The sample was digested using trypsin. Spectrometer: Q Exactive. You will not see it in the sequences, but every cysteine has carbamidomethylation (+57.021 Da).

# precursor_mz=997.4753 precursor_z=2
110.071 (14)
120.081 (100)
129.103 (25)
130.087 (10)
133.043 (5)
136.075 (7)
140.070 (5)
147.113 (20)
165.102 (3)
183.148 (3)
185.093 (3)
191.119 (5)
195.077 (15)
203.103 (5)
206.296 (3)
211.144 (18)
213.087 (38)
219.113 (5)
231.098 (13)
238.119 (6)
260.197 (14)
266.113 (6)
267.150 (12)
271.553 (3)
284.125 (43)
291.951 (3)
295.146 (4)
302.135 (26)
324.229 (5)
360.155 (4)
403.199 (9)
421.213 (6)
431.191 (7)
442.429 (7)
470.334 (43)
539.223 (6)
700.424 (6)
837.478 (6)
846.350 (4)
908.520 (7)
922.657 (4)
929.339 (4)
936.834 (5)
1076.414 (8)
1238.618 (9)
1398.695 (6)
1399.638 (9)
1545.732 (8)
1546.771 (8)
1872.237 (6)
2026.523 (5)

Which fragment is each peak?
F immonium (120.081); y4 (470.334); b3-18 (284.125); b2-18 (213.087); b3 (302.135); y1-18 (129.103); y1 (147.113); int(PL) (211.144); H immonium (110.071); y2 (260.197); b2 (231.098); int(FF-28) (267.150); y1-17 (130.087); y13 (1545.732); b4-18 (431.191); y8 (908.520); y6 (700.424); y7 (837.478); int(PLL) (324.229); int(AF-28) (191.119); int(AF) (219.113); a2 (203.103); C(cam) immonium (133.043); int(FF) (295.146); int(PL-28) (183.148)

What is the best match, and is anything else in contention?
ETAFFCTNDAHTEPLLK (99%)

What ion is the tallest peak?
The ion at m/z 120.081 is F immonium, corresponding to the immonium ion of phenylalanine.

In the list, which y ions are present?
y1, y2, y4, y6, y7, y8 and y13.